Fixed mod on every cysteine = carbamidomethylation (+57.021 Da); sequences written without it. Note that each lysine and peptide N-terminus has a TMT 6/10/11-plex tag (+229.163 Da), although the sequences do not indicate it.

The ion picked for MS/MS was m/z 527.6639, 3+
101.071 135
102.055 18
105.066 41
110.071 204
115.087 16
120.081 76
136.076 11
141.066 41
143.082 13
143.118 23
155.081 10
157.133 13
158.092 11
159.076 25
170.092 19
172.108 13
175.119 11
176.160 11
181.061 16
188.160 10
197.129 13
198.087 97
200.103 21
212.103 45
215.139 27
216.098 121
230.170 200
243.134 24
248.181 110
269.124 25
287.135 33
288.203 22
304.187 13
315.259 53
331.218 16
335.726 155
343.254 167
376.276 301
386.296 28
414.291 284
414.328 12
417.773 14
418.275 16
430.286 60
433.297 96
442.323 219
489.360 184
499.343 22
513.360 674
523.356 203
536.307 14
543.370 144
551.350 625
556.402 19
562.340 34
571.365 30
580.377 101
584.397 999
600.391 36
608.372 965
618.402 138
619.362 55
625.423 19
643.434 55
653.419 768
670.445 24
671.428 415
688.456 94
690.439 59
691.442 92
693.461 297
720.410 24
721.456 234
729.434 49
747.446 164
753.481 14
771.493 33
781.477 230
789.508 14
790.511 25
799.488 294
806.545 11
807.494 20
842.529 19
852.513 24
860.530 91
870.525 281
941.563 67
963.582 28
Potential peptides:
1. LAHGLLEELK (prob. 99%)
Mods: only the fixed ones; Chemical formula: C67[13C]8H127N15[15N]2O19; Monoisotopic mass: 1579.9703 Da; Explained intensity: 41%; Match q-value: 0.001; Taxon: Homo sapiens; Measured neutral mass: 1579.970 Da
Peak labels: 376.276 y1+, 489.360 y2+, 618.402 y3+, 747.446 y4+, 860.530 y5+, 343.254 b1+, 414.291 b2+, 551.350 b3+, 608.372 b4+, 721.456 b5+, 417.773 b6++, 963.582 b7+, 600.391 y3-H2O+, 729.434 y4-H2O+, 315.259 a1+, 386.296 a2+, 523.356 a3+, 580.377 a4+, 693.461 a5+, 102.055 E immonium, 110.071 H immonium, 230.170 cleaved tag

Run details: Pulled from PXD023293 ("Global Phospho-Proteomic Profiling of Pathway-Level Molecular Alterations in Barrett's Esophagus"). Sample: Homo sapiens. The sample was digested using trypsin. Tandem mass spectra were obtained on Q Exactive HF-X. These are deconvoluted peaks, so an ion of higher charge, the precursor included, can appear at its 1+ m/z.